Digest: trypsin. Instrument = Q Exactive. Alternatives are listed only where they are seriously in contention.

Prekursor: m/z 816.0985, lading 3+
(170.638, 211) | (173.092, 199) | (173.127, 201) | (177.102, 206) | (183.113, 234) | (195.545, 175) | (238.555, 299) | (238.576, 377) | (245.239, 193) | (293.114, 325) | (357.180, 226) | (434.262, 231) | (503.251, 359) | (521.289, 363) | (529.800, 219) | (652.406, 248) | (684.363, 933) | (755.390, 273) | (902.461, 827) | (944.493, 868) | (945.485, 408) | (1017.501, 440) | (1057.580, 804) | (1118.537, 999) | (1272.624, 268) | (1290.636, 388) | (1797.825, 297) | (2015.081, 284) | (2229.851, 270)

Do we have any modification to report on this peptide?
No, nothing to report.

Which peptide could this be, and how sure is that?
LKAEPLYELVTATDFAYSSTVK
Estimated probability: 0.99

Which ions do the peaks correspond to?
173.092	internal TA
293.114	internal YE
434.262	y4+
503.251	internal EPLY
521.289	y5+
652.406	b6+
684.363	y6+
755.390	y7+
902.461	y8+
944.493	b8+
945.485	y17-H2O++
1017.501	y9+
1057.580	b9+
1118.537	y10+
1272.624	y12-H2O+
1290.636	y12+

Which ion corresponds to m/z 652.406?
The ion b6+ accounts for m/z 652.406: the first 6 residues (LKAEPL), charge 1+.

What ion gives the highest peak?
m/z 1118.537 = y10+; the last 10 residues (TDFAYSSTVK), charge 1+.